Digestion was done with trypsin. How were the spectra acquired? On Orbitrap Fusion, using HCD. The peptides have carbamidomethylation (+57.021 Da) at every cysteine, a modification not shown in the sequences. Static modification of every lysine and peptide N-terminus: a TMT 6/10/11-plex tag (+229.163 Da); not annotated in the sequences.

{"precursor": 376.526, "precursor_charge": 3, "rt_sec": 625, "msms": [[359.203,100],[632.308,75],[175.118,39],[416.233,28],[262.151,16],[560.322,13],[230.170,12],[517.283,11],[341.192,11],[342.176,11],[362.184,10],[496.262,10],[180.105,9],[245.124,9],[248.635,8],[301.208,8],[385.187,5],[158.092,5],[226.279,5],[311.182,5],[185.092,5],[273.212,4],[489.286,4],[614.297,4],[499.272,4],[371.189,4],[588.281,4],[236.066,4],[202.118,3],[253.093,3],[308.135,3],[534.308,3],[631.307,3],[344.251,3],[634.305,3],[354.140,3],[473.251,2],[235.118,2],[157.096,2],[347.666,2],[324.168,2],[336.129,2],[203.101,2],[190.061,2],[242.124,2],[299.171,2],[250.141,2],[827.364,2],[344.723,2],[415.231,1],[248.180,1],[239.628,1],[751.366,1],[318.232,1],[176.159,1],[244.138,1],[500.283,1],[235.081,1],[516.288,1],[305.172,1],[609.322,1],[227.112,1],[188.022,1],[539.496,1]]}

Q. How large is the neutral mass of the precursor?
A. A neutral mass of 1126.556 Da follows from (m/z − 1.00728) × 3.

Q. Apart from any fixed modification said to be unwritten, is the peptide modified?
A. No modification to report.

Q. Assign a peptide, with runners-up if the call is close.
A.
1. ADTDHPSR - 0.99

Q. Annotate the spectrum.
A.
175.12  y1
262.15  y2
359.20  y3
180.11  y3++
496.26  y4
248.64  y4++
827.36  y7
301.21  b1
416.23  b2
517.28  b3
632.31  b4
385.19  b5++
158.09  y1-NH3
244.14  y2-H2O
245.12  y2-NH3
341.19  y3-H2O
342.18  y3-NH3
239.63  y4-H2O++
347.67  y6-H2O++
499.27  b3-H2O
614.30  b4-H2O
273.21  a1
489.29  a3
157.10  PS-CO internal
185.09  PS internal
235.12  HP internal
253.09  DH internal
336.13  TDH-H2O internal
354.14  TDH internal
230.17  intact tag

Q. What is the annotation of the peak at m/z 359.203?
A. The m/z 359.203 peak is y3, meaning the last 3 residues (PSR), charge 1+.

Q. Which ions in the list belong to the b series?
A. b1, b2, b3, b4 and b5.

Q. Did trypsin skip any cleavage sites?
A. Missed sites: 0.

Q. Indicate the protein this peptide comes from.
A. Serine/threonine-protein kinase PAK 4 (PAK4, O96013), residues 211 to 218.